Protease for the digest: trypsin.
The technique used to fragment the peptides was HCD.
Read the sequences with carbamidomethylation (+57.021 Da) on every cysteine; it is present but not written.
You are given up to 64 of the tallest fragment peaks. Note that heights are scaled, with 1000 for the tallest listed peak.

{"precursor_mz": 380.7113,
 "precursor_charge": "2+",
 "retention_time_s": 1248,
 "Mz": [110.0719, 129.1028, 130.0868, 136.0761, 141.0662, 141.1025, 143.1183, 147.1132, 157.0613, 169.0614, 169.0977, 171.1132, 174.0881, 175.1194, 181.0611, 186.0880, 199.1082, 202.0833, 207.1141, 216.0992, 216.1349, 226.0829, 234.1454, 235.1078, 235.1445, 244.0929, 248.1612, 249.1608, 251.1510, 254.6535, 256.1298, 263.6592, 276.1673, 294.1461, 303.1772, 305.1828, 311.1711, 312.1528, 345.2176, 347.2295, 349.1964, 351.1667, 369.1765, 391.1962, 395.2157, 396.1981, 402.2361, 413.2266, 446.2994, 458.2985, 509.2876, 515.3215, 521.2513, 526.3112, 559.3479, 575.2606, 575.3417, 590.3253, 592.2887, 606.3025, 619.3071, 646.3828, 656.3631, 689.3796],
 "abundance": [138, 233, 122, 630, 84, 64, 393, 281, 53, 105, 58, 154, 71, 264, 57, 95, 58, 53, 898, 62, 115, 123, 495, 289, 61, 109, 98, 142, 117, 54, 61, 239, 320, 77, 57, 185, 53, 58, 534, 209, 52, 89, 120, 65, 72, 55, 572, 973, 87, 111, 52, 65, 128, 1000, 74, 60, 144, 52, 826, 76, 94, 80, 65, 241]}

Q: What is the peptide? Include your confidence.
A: AYIHTR
Confidence in the match: 0.99

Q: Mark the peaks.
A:
110.0719 → imm(H)
136.0761 → imm(Y)
175.1194 → y(1)
207.1141 → a(2)
235.1078 → b(2)
251.1510 → int(IH)
254.6535 → y(4)-H2O 2+
263.6592 → y(4) 2+
276.1673 → y(2)
395.2157 → y(3)-H2O
396.1981 → y(3)-NH3
413.2266 → y(3)
509.2876 → y(4)-NH3
526.3112 → y(4)
689.3796 → y(5)

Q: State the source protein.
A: Actin-related protein 2/3 complex subunit 2 (ARPC2, O15144), residues 260 to 265.

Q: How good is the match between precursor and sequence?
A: The mass error is +6.9 ppm, as the calculated m/z is 380.7087.